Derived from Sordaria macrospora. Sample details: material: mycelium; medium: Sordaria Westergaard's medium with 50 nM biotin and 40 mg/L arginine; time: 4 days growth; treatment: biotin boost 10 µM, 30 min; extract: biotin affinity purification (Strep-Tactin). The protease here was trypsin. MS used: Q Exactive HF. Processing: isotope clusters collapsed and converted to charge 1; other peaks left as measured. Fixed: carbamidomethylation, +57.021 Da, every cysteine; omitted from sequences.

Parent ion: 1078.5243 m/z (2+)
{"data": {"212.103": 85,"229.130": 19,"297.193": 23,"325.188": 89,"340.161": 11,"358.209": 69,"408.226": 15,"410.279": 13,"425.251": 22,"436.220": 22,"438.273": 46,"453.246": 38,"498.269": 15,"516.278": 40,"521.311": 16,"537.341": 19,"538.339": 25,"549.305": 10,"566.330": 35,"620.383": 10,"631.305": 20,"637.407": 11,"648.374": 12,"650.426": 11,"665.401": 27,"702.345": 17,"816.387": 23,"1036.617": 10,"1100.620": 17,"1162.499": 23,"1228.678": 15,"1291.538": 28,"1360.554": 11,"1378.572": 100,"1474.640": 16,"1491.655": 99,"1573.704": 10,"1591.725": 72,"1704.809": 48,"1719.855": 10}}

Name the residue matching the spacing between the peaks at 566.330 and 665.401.
A difference of 99.071 is observed; it matches valine (V), residue mass 99.068.

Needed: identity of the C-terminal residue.
Lysine [K].

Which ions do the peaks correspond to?
ion	m/z
y3	358.209
y5	516.278
y6	631.305
y7	702.345
y8	816.387
y10	1162.499
y11	1291.538
y12	1378.572
y13	1491.655
b4	340.161
b5	453.246
b6	566.330
b7	665.401
y5-18	498.269
y12-18	1360.554
y13-17	1474.640
y14-17	1573.704
b5-17	436.220
b6-17	549.305
b7-17	648.374
a5	425.251
a6	538.339
a7	637.407
int(PN)	212.103
int(PNI)	325.188
int(PNIL)	438.273
int(PNILV)	537.341
int(PNILVL)	650.426

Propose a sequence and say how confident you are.
GAPNILVLSECWNADGTPNK
Confidence: firm

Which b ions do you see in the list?
b4, b5, b6 and b7.